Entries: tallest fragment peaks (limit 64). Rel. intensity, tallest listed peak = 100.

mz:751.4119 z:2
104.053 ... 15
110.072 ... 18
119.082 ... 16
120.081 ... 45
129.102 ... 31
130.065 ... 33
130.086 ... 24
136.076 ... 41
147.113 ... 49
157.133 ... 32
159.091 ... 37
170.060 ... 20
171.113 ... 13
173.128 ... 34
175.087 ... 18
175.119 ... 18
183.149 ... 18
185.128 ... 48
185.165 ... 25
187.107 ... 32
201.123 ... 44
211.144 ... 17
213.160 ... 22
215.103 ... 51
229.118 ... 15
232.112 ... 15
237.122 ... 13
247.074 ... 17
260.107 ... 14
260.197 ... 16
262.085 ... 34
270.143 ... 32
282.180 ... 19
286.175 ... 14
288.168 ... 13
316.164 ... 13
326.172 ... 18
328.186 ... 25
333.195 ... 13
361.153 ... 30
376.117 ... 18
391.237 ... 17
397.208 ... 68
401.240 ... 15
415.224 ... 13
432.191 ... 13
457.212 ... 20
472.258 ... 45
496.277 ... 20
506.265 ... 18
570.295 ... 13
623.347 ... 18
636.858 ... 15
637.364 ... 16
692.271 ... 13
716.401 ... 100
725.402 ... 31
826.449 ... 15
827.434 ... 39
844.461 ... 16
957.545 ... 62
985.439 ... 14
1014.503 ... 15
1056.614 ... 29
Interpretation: LATC(cam)VIQPIDMIK, firm, 99%
Formula: C66H116N16O19S2; Theoretical neutral mass: 1500.8044 Da; Precursor mass error: +3.2 ppm; Matched intensity: 38%; Cleavages seen: 10 of 12; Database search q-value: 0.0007; Cleavage: one end was not made by the enzyme
Peaks accounted for: 147.113: y1, 260.197: y2, 391.237: y3, 506.265: y4, 716.401: y6, 844.461: y7, 957.545: y8, 1056.614: y9, 185.128: b2, 286.175: b3, 129.102: y1-H2O, 130.086: y1-NH3, 826.449: y7-H2O, 827.434: y7-NH3, 157.133: a2, 326.172: int. PID, 361.153: int. TC(cam)V, 432.191: int. ATC(cam)V, 457.212: int. PIDM, 570.295: int. PIDMI, 104.053: Imm-M

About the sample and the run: The sample was prepared from Arabidopsis thaliana. Experimental condition: material: anthers; time: flower stage 12-15; genotype: QQS overexpression (35S:QQS-Flag); extract: anti-FLAG immunoprecipitation. Protease for the digest: trypsin. Acquisition: HCD on LTQ.